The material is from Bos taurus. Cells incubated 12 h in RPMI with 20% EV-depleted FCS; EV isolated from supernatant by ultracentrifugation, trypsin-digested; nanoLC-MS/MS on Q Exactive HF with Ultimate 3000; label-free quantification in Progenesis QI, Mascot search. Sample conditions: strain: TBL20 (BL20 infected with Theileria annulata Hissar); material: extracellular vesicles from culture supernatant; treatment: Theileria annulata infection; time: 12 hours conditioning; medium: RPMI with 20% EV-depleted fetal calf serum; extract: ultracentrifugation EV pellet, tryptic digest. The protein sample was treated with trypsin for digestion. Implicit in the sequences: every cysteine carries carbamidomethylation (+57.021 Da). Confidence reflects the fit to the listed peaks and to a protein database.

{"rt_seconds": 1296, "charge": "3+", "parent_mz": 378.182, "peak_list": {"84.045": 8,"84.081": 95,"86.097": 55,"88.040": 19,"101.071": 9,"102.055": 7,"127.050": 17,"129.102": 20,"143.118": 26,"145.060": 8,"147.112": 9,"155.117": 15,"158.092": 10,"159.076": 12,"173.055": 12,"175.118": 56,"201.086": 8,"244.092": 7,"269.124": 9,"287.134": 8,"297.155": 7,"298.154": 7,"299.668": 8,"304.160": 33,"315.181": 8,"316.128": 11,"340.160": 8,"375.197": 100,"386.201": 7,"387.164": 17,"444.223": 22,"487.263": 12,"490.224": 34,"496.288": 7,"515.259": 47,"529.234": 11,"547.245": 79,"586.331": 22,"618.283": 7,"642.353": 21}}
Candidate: KWEAAGDAER
Match probability: 99%
Close rivals: none close
Modified residues: none; Elemental formula: C48H73N15O17; Monoisotopic mass: 1131.5309 Da; Cleavages seen: 8 of 9; Precursor neutral mass: 1131.524 Da; Order not shown by the fragments: K1-W2
Peak identities:
84.05 imm(E-H2O)
84.08 imm(K-NH3)
88.04 imm(D)
102.06 imm(E)
145.06 int(GD-CO)
158.09 b(2) 2+
173.06 int(GD)
175.12 y(1)
201.09 int(EA)
244.09 int(AGD)
287.13 y(2)-NH3
298.15 b(2)-NH3
304.16 y(2)
315.18 b(2)
316.13 int(WE)
375.20 y(3)
387.16 int(WEA)
444.22 b(3)
487.26 a(4)
490.22 y(4)
515.26 b(4)
529.23 y(5)-H2O
547.25 y(5)
618.28 y(6)